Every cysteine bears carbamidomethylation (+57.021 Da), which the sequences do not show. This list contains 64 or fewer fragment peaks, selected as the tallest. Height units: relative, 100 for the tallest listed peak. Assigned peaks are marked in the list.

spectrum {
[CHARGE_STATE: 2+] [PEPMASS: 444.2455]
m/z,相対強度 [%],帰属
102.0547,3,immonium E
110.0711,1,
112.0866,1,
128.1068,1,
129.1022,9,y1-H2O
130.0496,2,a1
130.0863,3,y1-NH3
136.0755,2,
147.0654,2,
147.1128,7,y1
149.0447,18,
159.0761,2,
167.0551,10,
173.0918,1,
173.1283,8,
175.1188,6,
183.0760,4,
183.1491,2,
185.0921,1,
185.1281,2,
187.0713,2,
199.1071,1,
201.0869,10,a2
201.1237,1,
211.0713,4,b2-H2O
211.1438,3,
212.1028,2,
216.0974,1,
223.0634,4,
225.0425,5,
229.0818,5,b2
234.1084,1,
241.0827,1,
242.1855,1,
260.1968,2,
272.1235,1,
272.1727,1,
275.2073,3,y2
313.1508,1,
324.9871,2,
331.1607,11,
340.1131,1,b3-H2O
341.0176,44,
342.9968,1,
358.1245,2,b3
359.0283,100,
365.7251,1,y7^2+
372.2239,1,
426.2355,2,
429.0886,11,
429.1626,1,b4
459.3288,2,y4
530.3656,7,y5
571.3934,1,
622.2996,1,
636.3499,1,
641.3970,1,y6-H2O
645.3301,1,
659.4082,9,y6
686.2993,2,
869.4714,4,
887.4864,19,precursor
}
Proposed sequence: [Acetyl]-DAEAAIKK
Reliability: 80%
Also possible: nothing close
Precursor neutral mass: 886.476 Da

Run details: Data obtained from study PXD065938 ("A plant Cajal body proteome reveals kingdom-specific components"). The sample was sourced from Nicotiana benthamiana. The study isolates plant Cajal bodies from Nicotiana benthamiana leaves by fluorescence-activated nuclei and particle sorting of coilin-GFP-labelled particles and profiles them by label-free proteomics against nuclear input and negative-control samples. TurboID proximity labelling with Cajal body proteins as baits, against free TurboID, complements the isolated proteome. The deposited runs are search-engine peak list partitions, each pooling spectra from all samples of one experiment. Digest: trypsin. Where isotope peaks gave a fragment's charge, it was converted to its singly charged m/z.